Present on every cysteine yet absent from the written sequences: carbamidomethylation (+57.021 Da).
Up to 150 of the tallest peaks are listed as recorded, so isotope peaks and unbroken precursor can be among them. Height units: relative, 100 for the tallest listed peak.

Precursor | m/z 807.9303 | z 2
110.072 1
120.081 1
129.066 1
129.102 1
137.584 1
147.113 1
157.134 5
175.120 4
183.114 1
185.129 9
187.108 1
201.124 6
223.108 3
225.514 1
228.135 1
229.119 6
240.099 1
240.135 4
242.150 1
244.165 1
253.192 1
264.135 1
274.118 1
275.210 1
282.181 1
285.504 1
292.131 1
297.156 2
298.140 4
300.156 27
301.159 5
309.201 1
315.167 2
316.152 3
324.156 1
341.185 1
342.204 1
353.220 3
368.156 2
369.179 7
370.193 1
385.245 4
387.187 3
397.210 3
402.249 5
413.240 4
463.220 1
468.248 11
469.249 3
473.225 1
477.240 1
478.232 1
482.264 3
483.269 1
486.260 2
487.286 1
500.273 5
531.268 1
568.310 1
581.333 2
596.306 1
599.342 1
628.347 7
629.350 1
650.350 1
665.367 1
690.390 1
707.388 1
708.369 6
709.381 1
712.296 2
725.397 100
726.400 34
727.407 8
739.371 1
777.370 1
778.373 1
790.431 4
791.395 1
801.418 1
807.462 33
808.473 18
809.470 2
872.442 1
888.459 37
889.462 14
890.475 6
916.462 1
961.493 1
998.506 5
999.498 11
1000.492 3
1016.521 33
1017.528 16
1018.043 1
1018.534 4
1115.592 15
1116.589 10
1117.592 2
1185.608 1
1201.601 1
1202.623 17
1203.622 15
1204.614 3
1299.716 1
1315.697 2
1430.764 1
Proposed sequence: ALDLSVQYPPENLR
Estimated confidence: 99%
Not ruled out: none
Chemical formula: C72H115N19O23
Calculated mass: 1613.8413 Da
Matched intensity: 74%
Backbone bonds with an ion: 10 of 13
Residues the ladder does not order: A1-L2, P10-E11, N12-L13
Assigned peaks:
157.13	a2
175.12	y1
183.11	internal LS-H2O
185.13	b2
187.11	internal SV
201.12	internal LS
228.14	internal VQ
229.12	internal LD
264.14	internal QY-CO
292.13	internal QY
297.16	internal SVQ-H2O
298.14	internal DLS-H2O
300.16	b3
301.16	b3 isotope
315.17	internal SVQ
316.15	internal DLS
324.16	internal PPE
342.20	internal LDL
385.25	a4
402.25	y3
413.24	b4
478.23	internal SVQY
482.26	b5-H2O
483.27	b5-H2O isotope
500.27	b5
581.33	b6-H2O
599.34	b6
628.35	y5
629.35	y5 isotope
707.39	y6-H2O
708.37	y6-NH3
725.40	y6
726.40	y6 isotope
727.41	y6 2nd isotope
888.46	y7
889.46	y7 isotope
998.51	y8-H2O
999.50	y8-NH3
1016.52	y8
1017.53	y8 isotope
1018.53	y8 2nd isotope
1115.59	y9
1116.59	y9 isotope
1117.59	y9 2nd isotope
1202.62	y10
1203.62	y10 isotope
1315.70	y11

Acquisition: Sample organism: Homo sapiens. Digestion protease: trypsin. Dissociation method: HCD.